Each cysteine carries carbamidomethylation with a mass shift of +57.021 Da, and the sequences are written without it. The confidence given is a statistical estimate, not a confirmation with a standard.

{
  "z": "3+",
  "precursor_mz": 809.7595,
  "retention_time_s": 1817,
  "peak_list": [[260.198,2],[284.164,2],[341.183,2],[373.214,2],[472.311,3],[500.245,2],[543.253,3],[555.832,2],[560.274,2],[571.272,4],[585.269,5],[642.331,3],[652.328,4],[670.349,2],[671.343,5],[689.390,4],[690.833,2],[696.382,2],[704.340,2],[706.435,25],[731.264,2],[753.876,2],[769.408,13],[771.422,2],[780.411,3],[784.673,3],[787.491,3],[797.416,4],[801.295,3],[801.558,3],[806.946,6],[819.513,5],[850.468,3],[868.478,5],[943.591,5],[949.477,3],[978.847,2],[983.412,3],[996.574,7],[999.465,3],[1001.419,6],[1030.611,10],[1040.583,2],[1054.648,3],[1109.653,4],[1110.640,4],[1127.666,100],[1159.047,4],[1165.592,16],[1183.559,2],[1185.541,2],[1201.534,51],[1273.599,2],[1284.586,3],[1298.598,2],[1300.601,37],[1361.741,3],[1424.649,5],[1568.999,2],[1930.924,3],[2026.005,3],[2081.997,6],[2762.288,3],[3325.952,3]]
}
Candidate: VTTVASHTSDSDVPSGVTEVVVKL - 0.90
Chemical formula: C104H175N27O39; Cleavages seen: 8 of 23; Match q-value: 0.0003; From protein: Clusterin (CLU, P10909); Taxon: Homo sapiens
Ion assignments: y2 +KL (260.198) | y7 (787.491) | y9 +GV (943.591) | y10 +S (1030.611) | y11 +P (1127.666) | b8 (797.416) | b10 +SD (999.465) | b10²⁺ (500.245) | b12 +SD (1201.534) | b13 +V (1300.601) | y11-H2O (1109.653) | y11-NH3 (1110.640) | y11-NH3²⁺ (555.832) | b3-H2O (284.164) | internal-VPSG (341.183) | internal-PSGVTE (571.272)

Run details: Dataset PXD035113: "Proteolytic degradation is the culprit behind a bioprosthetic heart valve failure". The origin of the sample is Homo sapiens. Peptides were produced with trypsin as the protease. The instrument was maXis.